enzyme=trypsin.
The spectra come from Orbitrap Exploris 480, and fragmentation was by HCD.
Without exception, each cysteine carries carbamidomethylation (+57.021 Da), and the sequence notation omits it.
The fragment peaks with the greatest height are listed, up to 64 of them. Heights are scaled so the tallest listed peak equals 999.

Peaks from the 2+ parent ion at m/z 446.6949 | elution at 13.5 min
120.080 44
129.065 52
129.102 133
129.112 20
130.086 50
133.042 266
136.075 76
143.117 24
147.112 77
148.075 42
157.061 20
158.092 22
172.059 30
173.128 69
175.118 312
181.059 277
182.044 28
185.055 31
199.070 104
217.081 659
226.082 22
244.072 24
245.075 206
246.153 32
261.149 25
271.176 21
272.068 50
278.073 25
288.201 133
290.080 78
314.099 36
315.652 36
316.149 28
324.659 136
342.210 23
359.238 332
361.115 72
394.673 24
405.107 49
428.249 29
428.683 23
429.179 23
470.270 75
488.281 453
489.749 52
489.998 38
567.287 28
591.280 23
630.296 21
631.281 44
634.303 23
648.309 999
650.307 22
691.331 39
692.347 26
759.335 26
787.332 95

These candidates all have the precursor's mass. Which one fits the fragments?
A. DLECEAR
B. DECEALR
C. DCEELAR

DECEALR, labeled B. b and y ions matched in the spectrum: 2 for A, 8 for B and 5 for C.

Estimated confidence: 0.99
Fragment matches:
129.112: Imm-R
133.042: Imm-C(cam)
158.092: y1-NH3
175.118: y1
217.081: a2
245.075: b2
271.176: y2-NH3
272.068: int(EC-H2O)
288.201: y2
290.080: int(EC)
315.652: y5-H2O^2+
316.149: y5-NH3^2+
324.659: y5^2+
342.210: y3-NH3
359.238: y3
361.115: int(CEA)
405.107: b3
470.270: y4-H2O
488.281: y4
630.296: y5-H2O
631.281: y5-NH3
648.309: y5
759.335: y6-H2O